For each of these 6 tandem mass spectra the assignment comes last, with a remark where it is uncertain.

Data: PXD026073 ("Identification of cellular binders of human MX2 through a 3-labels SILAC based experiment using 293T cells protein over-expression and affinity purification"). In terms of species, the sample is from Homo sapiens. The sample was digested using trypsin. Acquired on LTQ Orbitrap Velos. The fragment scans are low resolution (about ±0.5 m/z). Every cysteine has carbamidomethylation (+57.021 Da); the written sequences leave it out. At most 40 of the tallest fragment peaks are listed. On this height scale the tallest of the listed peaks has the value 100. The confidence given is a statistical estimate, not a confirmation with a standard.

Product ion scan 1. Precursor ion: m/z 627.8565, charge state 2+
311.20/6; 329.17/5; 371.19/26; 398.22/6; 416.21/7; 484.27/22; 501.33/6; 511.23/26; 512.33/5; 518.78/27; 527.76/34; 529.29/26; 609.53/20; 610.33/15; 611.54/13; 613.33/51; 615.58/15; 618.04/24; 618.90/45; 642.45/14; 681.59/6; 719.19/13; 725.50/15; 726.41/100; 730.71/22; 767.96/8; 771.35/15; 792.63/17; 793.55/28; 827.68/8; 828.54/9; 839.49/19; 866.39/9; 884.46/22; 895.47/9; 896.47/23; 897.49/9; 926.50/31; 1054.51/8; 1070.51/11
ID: LSQSLLELWR[Label:13C(6)15N(4)]
Reliability: 0.99
Runners-up: none found
Modified residues: a heavy SILAC label on R10 | Calculated monoisotopic mass: 1253.7007 Da | Order taken from the database: L1-S2
Ions assigned: b3-H2O 311.20; b3 329.17; y2 371.19; b4-H2O 398.22; b4 416.21; y3 484.27; a5 501.33; b5-H2O 511.23; y8-H2O++ 518.78; y8++ 527.76; b5 529.29; y4 613.33; precursor-H2O++ 618.90; b6 642.45; y5 726.41; b7 771.35; y6 839.49; b8-H2O 866.39; b8 884.46; y7 926.50; y8 1054.51; b9 1070.51

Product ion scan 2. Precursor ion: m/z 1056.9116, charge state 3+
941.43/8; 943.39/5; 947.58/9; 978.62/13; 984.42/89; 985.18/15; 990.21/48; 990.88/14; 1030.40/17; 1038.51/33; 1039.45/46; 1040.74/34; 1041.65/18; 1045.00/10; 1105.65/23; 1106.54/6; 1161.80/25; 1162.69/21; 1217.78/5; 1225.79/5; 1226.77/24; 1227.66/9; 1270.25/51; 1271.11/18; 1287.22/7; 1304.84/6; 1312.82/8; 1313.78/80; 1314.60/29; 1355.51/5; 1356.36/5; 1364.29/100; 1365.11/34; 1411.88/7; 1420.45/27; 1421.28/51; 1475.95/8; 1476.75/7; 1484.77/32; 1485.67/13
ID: TVQLTSSELESTLETLK[Label:13C(6)15N(2)]AENQPIR[Label:13C(6)15N(4)]DVLK[Label:13C(6)15N(2)]
Reliability: 0.90
Runners-up: none found
Modified residues: a heavy SILAC label on K17, a heavy SILAC label on R24 and a heavy SILAC label on K28 | Calculated monoisotopic mass: 3167.7136 Da | Order taken from the database: T1-V2, Q3-L4, E8-L9, E10-K28
Ions assigned: b9-H2O 941.43; y26+++ 990.21; y19++ 1105.65; y21-H2O++ 1217.78; y21++ 1226.77; y22++ 1270.25; y23-H2O++ 1304.84; y23++ 1313.78; y24++ 1364.29; y25-H2O++ 1411.88; y26-H2O++ 1475.95; y26++ 1484.77

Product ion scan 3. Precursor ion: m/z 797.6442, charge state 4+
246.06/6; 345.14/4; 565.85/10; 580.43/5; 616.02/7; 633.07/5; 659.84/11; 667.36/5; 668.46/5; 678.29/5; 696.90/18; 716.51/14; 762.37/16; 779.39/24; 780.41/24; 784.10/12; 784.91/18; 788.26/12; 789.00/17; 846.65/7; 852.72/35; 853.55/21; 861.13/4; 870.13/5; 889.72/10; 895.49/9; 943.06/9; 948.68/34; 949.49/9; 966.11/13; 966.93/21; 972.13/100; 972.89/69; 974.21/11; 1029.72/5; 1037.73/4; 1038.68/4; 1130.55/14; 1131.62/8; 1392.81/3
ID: CIACQCPSK[Label:13C(6)15N(2)]QNQTTAISTPASSEISK[Label:13C(6)15N(2)]APK[Label:13C(6)15N(2)]
Reliability: 0.90
Runners-up: none found
Modified residues: a heavy SILAC label on K9, a heavy SILAC label on K26 and a heavy SILAC label on K29 | Calculated monoisotopic mass: 3186.5534 Da | Order taken from the database: C1-I2, C6-Q10, Q12-A15, S17-T18, P19-S22, E23-K29
Ions assigned: a2 246.06; b3 345.14; y11++ 565.85; b5 633.07; y13++ 659.84; b11++ 678.29; y14++ 716.51; y7 788.26; y24+++ or y17++ 852.72; y25+++ 895.49; y26+++ 948.68; y27+++ 972.13; y19++ 974.21; y11 1130.55; y11 iso1 1131.62

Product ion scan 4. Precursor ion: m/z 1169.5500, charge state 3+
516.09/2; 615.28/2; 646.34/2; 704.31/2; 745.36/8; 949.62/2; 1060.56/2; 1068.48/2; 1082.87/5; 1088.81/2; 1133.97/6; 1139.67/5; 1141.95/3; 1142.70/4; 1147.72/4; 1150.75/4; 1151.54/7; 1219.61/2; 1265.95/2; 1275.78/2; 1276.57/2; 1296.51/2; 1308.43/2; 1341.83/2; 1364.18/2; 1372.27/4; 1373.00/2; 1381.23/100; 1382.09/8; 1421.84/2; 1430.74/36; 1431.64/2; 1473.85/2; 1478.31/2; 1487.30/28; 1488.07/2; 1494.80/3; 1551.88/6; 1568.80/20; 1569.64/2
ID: GALQYLVPILTQTLTKQDENDDDDDWNPCK with an M+1 precursor
Reliability: 0.90
Runners-up: none found
Modified residues: only the fixed ones | Calculated monoisotopic mass: 3504.6355 Da | Order taken from the database: G1-Q4, P8-L10, T11-D25, W26-N27, P28-K30
Ions assigned: b6 646.34; y5 704.31; b7 745.36; b11-H2O 1151.54; y20++ 1219.61; y23-H2O++ 1372.27; y23++ 1381.23; y24-H2O++ 1421.84; y24++ 1430.74; y25-H2O++ 1478.31; y25++ 1487.30; b27++ 1551.88; y26++ 1568.80

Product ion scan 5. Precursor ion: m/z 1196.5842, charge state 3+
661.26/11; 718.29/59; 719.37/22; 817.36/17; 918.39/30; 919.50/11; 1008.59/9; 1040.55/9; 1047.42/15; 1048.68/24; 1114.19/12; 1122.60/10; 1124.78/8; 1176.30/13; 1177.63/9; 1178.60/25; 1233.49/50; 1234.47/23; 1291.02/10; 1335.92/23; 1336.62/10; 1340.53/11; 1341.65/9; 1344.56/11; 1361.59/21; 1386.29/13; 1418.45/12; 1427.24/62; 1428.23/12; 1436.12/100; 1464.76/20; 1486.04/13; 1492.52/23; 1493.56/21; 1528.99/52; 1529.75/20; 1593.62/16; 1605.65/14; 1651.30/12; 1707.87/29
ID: none found

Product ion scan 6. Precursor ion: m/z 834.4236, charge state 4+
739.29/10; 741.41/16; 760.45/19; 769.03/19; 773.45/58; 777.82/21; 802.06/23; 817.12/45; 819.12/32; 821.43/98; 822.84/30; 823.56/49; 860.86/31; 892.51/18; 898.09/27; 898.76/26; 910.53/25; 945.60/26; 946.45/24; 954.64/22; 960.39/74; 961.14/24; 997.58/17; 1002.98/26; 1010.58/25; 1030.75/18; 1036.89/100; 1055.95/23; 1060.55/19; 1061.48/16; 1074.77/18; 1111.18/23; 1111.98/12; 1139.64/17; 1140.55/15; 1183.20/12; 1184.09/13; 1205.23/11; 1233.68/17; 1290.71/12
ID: INTQWLLTSGTTEANAWK[GG]STLVGHDTFTK
Reliability: 0.65
Runners-up: INTQWLLTSGTTEANAWKSTLVGHDTFTK[GG], 0.05
The fragments leave the site open.
Ions assigned (first sequence): b6-NH3 739.29; y23+++ 860.86; y16++ 945.60; y25+++ 960.39; y27+++ 1036.89; y18++ 1060.55; y28+++ 1074.77; y19++ 1111.18; y20++ 1139.64; y21++ 1183.20; y22++ 1233.68